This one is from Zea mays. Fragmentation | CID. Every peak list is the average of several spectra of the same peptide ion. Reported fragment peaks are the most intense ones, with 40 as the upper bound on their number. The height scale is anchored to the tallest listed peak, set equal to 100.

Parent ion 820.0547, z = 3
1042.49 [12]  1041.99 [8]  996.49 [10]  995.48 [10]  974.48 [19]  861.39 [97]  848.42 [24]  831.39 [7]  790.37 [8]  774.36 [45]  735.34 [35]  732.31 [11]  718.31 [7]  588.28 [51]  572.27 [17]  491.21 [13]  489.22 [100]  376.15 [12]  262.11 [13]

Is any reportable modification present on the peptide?
Yes. Modification list: carbamidomethylation on C19.

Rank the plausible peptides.
- NFNPVYLFDEGSTISWVPC[+57.0215]GR - 0.99

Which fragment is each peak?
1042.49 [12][y18(2+) 13C]  1041.99 [8][y18(2+)]  996.49 [10][b8 13C]  995.48 [10][b8]  974.48 [19][y8]  861.39 [97][y7]  848.42 [24][b7]  831.39 [7][b7-17]  790.37 [8][?]  774.36 [45][y6]  735.34 [35][b6]  732.31 [11][?]  718.31 [7][b6-17]  588.28 [51][y5]  572.27 [17][b5]  491.21 [13][?]  489.22 [100][y4]  376.15 [12][b3]  262.11 [13][b2]

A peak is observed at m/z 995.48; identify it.
m/z 995.48 is b8: the first 8 residues (NFNPVYLF), charge 1+.

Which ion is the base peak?
m/z: 489.22 | Ion: y4 | Description: the last 4 residues (PCGR), charge 1+

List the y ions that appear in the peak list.
y4, y5, y6, y7, y8 and y18.